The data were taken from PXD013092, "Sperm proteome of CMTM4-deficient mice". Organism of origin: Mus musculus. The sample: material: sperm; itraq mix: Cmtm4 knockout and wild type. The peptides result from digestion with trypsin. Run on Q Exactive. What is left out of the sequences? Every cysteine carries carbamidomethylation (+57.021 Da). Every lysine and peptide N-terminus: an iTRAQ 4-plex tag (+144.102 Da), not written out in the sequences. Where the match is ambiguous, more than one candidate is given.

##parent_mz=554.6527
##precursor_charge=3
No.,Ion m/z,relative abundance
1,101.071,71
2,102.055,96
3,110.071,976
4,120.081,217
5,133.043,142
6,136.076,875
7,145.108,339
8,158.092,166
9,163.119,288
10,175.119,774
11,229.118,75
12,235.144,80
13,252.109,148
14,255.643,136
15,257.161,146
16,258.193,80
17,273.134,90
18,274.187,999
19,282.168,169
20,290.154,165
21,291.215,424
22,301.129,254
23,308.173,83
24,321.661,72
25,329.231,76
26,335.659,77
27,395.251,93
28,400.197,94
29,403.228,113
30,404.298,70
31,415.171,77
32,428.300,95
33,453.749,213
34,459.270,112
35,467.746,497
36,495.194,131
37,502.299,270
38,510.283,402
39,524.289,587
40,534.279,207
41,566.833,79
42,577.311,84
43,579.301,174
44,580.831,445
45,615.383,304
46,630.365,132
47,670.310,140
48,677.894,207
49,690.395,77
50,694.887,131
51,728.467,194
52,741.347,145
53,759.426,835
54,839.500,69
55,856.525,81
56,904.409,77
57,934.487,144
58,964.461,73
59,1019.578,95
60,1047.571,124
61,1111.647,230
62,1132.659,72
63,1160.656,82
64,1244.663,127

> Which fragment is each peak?
101.071 -> Q immonium, 102.055 -> E immonium, 136.076 -> Y immonium, 145.108 -> cleaved tag, 158.092 -> y(1)-NH3, 175.119 -> y(1), 229.118 -> internal VE, 257.161 -> y(2)-NH3, 274.187 -> y(2), 308.173 -> b(1), 403.228 -> y(3), 467.746 -> b(7)++, 502.299 -> y(4), 524.289 -> b(8)++, 534.279 -> b(3)-NH3, 580.831 -> b(9)++, 615.383 -> y(5), 630.365 -> b(10)++, 677.894 -> y(12)++, 694.887 -> b(11)++, 728.467 -> y(6), 839.500 -> y(7)-NH3, 856.525 -> y(7), 934.487 -> b(7), 1019.578 -> a(8), 1047.571 -> b(8), 1111.647 -> y(10), 1132.659 -> a(9), 1160.656 -> b(9)

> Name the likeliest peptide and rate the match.
YSRPGTQLLVEVR [0.99]